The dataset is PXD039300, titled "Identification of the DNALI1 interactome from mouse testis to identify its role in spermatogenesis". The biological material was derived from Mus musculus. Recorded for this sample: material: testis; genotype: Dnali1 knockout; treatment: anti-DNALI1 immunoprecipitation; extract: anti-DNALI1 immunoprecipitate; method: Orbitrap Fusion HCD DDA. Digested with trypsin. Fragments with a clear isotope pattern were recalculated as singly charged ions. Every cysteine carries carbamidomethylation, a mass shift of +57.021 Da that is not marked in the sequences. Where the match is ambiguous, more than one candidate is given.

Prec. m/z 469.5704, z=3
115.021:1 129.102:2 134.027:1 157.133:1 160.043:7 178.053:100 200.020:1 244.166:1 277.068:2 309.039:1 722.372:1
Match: ALEEANM[Oxidation]KLESR
Confidence: 60%
Alternative assignments: anything else (prob. 40%)
Measured neutral mass: 1405.689 Da
Fragment assignments: 157.133 = a2